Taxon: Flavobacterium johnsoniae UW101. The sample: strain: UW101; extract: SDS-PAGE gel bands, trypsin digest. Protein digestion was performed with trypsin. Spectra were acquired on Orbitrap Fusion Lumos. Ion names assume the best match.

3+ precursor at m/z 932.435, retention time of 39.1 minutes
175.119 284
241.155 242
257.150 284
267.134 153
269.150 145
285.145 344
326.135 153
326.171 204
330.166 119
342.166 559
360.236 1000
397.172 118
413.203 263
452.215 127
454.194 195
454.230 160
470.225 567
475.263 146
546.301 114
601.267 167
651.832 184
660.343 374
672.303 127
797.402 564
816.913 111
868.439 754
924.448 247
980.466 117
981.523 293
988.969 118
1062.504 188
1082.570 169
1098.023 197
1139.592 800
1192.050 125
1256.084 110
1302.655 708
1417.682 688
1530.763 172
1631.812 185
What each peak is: y1 +R (175.119) | y3 +GK (360.236) | y4 +D (475.263) | y5 +A (546.301) | y6 +N (660.343) | y7 +H (797.402) | y8 +A (868.439) | y9 +I (981.523) | y10 +T (1082.570) | y11 +G (1139.592) | y12 +Y (1302.655) | y12^2 (651.832) | y13 +D (1417.682) | y14 +I (1530.763) | y15 +T (1631.812) | y17^2 +SE (924.448) | y18^2 +E (988.969) | y19^2 +F (1062.504) | y20^2 +A (1098.023) | y22^2 +GM (1192.050) | y24^2 +GA (1256.084) | b2 +[+42.0106]-IE (285.145) | b3 +G (342.166) | b4 +A (413.203) | b5 +G (470.225) | b6 +M (601.267) | b7 +A (672.303) | y18-17^2 (980.466) | b2-18 (267.134) | b5-18 (452.215) | a2 (257.150) | int(TID) (330.166)
Top hit: [+42.0106]-IEGAGMAFESETIDYGTIAHNADGKR
Posterior probability: 90%
Modifications: acetylation on the N-terminus
Chemical formula: C119H183N33O43S
Backbone bonds with an ion: 22 of 25
From protein: DUF1573 domain-containing protein (Fjoh_1722, A5FJ62)
Position in protein: 36-61
Observed mass: 2794.283 Da